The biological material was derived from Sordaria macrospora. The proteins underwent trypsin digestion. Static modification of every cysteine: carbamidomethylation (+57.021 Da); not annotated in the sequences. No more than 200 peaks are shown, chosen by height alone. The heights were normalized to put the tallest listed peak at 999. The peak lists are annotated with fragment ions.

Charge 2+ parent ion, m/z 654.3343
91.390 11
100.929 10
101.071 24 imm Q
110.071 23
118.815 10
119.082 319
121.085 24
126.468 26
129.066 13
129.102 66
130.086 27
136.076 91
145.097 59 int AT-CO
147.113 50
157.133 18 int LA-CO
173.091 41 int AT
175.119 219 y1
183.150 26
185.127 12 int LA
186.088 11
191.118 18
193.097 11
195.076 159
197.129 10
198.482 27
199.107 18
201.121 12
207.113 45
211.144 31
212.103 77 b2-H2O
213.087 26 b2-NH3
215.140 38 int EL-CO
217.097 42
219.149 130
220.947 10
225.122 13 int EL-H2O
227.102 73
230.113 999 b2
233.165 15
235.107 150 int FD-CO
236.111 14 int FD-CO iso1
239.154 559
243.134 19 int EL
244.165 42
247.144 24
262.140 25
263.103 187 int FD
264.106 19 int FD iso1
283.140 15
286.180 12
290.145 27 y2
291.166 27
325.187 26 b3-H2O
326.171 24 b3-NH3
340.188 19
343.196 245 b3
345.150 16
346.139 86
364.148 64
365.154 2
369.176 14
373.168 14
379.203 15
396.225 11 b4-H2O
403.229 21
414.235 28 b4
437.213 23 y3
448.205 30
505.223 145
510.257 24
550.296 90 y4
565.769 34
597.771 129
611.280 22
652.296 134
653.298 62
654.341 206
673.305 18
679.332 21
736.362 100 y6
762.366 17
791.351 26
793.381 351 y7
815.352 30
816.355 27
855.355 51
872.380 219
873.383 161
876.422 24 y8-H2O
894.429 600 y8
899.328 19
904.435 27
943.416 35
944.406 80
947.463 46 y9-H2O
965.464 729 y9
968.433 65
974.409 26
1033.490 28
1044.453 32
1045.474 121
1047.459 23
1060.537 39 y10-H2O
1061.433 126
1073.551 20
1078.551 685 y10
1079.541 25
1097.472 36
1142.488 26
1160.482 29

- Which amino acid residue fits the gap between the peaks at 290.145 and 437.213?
  Spacing 147.068 -> phenylalanine (F), residue mass 147.068.

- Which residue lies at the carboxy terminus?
  Arginine, symbol R.

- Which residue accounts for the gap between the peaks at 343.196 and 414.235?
  The gap is 71.039, which matches alanine (A), residue mass 71.037.

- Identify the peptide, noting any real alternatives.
  TQLATGGELFDR
Assignment confidence: 99%